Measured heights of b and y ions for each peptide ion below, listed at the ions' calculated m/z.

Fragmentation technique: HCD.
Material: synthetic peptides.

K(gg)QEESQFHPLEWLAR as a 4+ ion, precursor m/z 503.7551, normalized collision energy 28
<pre>
- mz 175.119 abundance 16 annotation y1
- mz 180.124 abundance 6 annotation y3 2+
- mz 186.106 abundance 3 annotation b2 2+
- mz 246.156 abundance 82 annotation y2
- mz 250.627 abundance 5 annotation b3 2+
- mz 273.163 abundance 11 annotation y4 2+
- mz 315.148 abundance 6 annotation b4 2+
- mz 358.664 abundance 3 annotation b5 2+
- mz 359.240 abundance 78 annotation y3
- mz 371.204 abundance 27 annotation b2
- mz 442.753 abundance 11 annotation y7 2+
- mz 461.910 abundance 4 annotation y11 3+
- mz 500.246 abundance 40 annotation b3
- mz 511.283 abundance 18 annotation y8 2+
- mz 545.319 abundance 54 annotation y4
- mz 551.927 abundance 3 annotation b12 3+
- mz 564.757 abundance 6 annotation b8 2+
- mz 584.817 abundance 31 annotation y9 2+
- mz 613.283 abundance 5 annotation b9 2+
- mz 629.289 abundance 21 annotation b4
- mz 648.846 abundance 19 annotation y10 2+
- mz 669.826 abundance 24 annotation b10 2+
- mz 674.362 abundance 14 annotation y5
- mz 692.362 abundance 100 annotation y11 2+
- mz 716.321 abundance 8 annotation b5
- mz 734.347 abundance 67 annotation b11 2+
- mz 756.883 abundance 39 annotation y12 2+
- mz 821.405 abundance 36 annotation y13 2+
- mz 827.386 abundance 27 annotation b12 2+
- mz 884.499 abundance 66 annotation y7
- mz 1021.558 abundance 7 annotation y8
- mz 1128.507 abundance 3 annotation b8
- mz 1168.626 abundance 3 annotation y9
</pre>

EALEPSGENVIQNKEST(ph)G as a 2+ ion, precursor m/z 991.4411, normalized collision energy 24
<pre>
- mz 201.087 abundance 12 annotation b2
- mz 314.171 abundance 15 annotation b3
- mz 443.214 abundance 35 annotation b4
- mz 473.128 abundance 4 annotation y4
- mz 601.223 abundance 6 annotation y5
- mz 715.266 abundance 14 annotation y6
- mz 770.338 abundance 100 annotation y14 2+
- mz 813.362 abundance 4 annotation b8
- mz 819.902 abundance 9 annotation b15 2+
- mz 834.859 abundance 24 annotation y15 2+
- mz 843.324 abundance 10 annotation y7
- mz 863.418 abundance 6 annotation b16 2+
- mz 891.401 abundance 14 annotation y16 2+
- mz 927.405 abundance 4 annotation b9
- mz 953.925 abundance 4 annotation b17 2+
- mz 956.408 abundance 24 annotation y8
- mz 1026.474 abundance 12 annotation b10
- mz 1055.477 abundance 5 annotation y9
- mz 1139.558 abundance 11 annotation b11
- mz 1169.520 abundance 7 annotation y10
- mz 1355.584 abundance 7 annotation y12
- mz 1539.669 abundance 41 annotation y14
</pre>

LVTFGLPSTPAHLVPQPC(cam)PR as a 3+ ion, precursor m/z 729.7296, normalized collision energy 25
<pre>
- mz 213.160 abundance 11 annotation b2
- mz 314.207 abundance 6 annotation b3
- mz 518.297 abundance 3 annotation b5
- mz 529.255 abundance 2 annotation y4
- mz 631.381 abundance 5 annotation b6
- mz 636.338 abundance 3 annotation y11 2+
- mz 730.377 abundance 11 annotation y13 2+
- mz 754.366 abundance 13 annotation y6
- mz 778.904 abundance 100 annotation y14 2+
- mz 835.446 abundance 9 annotation y15 2+
- mz 853.435 abundance 3 annotation y7
- mz 863.956 abundance 32 annotation y16 2+
- mz 937.491 abundance 20 annotation y17 2+
- mz 988.015 abundance 49 annotation y18 2+
- mz 1037.549 abundance 2 annotation y19 2+
- mz 1271.668 abundance 3 annotation y11
</pre>

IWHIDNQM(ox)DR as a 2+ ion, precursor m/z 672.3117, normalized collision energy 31
<pre>
- mz 175.119 abundance 11 annotation y1
- mz 300.171 abundance 6 annotation b2
- mz 437.230 abundance 47 annotation b3
- mz 522.730 abundance 100 annotation y8 2+
- mz 550.314 abundance 3 annotation b4
- mz 565.240 abundance 3 annotation y4
- mz 615.770 abundance 20 annotation y9 2+
- mz 665.341 abundance 3 annotation b5
- mz 679.283 abundance 13 annotation y5
- mz 794.310 abundance 41 annotation y6
- mz 907.394 abundance 43 annotation y7
- mz 1044.453 abundance 24 annotation y8
</pre>

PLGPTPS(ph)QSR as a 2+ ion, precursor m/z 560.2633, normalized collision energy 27
<pre>
- mz 175.119 abundance 24 annotation y1
- mz 211.144 abundance 92 annotation b2
- mz 268.166 abundance 52 annotation b3
- mz 426.684 abundance 11 annotation y7 2+
- mz 455.195 abundance 20 annotation y8 2+
- mz 466.266 abundance 36 annotation b5
- mz 654.261 abundance 48 annotation y5
- mz 852.361 abundance 21 annotation y7
- mz 909.383 abundance 100 annotation y8
- mz 1022.467 abundance 12 annotation y9
</pre>

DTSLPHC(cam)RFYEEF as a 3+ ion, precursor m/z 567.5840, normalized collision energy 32
<pre>
- mz 166.086 abundance 100 annotation y1
- mz 217.082 abundance 27 annotation b2
- mz 295.129 abundance 3 annotation y2
- mz 304.114 abundance 6 annotation b3
- mz 417.198 abundance 7 annotation b4
- mz 484.224 abundance 3 annotation b8 2+
- mz 557.759 abundance 4 annotation b9 2+
- mz 594.251 abundance 18 annotation y8 2+
- mz 639.290 abundance 2 annotation b10 2+
- mz 642.777 abundance 71 annotation y9 2+
- mz 699.319 abundance 4 annotation y10 2+
- mz 703.812 abundance 10 annotation b11 2+
- mz 742.835 abundance 14 annotation y11 2+
- mz 768.333 abundance 8 annotation b12 2+
- mz 890.404 abundance 3 annotation y6
- mz 1050.435 abundance 11 annotation y7
- mz 1187.494 abundance 5 annotation y8
- mz 1284.547 abundance 8 annotation y9
</pre>

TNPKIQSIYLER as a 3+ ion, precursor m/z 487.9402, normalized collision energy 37
<pre>
- mz 175.119 abundance 46 annotation y1
- mz 304.162 abundance 18 annotation y2
- mz 417.246 abundance 41 annotation y3
- mz 441.246 abundance 14 annotation b4
- mz 554.330 abundance 8 annotation b5
- mz 580.309 abundance 100 annotation y4
- mz 682.388 abundance 3 annotation b6
- mz 693.393 abundance 10 annotation y5
- mz 769.420 abundance 8 annotation b7
- mz 780.425 abundance 19 annotation y6
- mz 908.484 abundance 3 annotation y7
</pre>

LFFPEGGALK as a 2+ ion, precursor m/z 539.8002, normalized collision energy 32
<pre>
- mz 147.113 abundance 3 annotation y1
- mz 260.197 abundance 2 annotation y2
- mz 261.160 abundance 60 annotation b2
- mz 331.234 abundance 1 annotation y3
- mz 336.190 abundance 29 annotation y7 2+
- mz 388.255 abundance 2 annotation y4
- mz 408.228 abundance 3 annotation b3
- mz 409.724 abundance 21 annotation y8 2+
- mz 445.277 abundance 12 annotation y5
- mz 574.320 abundance 9 annotation y6
- mz 671.372 abundance 100 annotation y7
- mz 818.441 abundance 63 annotation y8
- mz 965.509 abundance 9 annotation y9
</pre>

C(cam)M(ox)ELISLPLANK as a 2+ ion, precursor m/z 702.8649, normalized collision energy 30
<pre>
- mz 147.113 abundance 20 annotation y1
- mz 261.156 abundance 25 annotation y2
- mz 308.073 abundance 41 annotation b2
- mz 332.193 abundance 16 annotation y3
- mz 437.116 abundance 57 annotation b3
- mz 542.330 abundance 100 annotation y5
- mz 550.200 abundance 42 annotation b4
- mz 655.414 abundance 15 annotation y6
- mz 663.284 abundance 12 annotation b5
- mz 742.446 abundance 78 annotation y7
- mz 750.316 abundance 4 annotation b6
- mz 855.530 abundance 62 annotation y8
- mz 863.400 abundance 6 annotation b7
- mz 968.614 abundance 31 annotation y9
- mz 1097.656 abundance 34 annotation y10
</pre>